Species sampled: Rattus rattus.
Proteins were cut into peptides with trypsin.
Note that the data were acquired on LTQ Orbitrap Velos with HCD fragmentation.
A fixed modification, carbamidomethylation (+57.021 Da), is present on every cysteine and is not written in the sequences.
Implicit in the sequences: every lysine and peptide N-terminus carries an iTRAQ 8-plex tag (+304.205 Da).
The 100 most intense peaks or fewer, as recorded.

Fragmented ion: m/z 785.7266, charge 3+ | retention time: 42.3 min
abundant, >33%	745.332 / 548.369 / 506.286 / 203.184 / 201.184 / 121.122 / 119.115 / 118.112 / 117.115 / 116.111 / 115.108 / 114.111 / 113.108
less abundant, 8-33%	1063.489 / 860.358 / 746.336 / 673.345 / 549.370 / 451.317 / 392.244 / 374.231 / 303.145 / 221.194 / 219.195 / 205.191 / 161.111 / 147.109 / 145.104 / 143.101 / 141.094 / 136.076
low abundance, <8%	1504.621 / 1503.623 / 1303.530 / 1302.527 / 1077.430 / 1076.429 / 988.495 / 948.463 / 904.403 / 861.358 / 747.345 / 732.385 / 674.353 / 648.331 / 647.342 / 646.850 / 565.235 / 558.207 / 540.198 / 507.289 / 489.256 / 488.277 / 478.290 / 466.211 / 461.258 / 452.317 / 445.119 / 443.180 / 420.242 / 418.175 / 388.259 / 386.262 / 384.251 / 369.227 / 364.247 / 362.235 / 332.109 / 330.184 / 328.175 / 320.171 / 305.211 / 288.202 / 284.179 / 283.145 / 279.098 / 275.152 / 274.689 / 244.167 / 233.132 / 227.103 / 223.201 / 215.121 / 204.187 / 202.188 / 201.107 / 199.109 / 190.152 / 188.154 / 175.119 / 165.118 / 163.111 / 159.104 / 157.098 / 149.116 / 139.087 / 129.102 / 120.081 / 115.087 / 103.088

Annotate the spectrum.
451.317 y1, 548.369 y2, 274.689 y2^2+, 646.850 y7^2+, 392.244 b1, 506.286 b2, 732.385 b4, 948.463 b6, 1063.489 b7, 904.403 b12^2+, 488.277 b2-18, 489.256 b2-17, 364.247 a1, 478.290 a2, 332.109 internal-TDD, 443.180 internal-PETD, 558.207 internal-PETDD, 136.076 immonium Y, 305.211 whole tag, 113.108 tag reporter, 114.111 tag reporter, 115.108 tag reporter, 116.111 tag reporter, 117.115 tag reporter, 118.112 tag reporter, 119.115 tag reporter, 121.122 tag reporter, 452.317 y1 13C, 507.289 b2 13C, 549.370 y2 13C, 647.342 y7^2+ 13C

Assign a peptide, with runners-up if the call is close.
SNPETDDYRYFDPK (99%)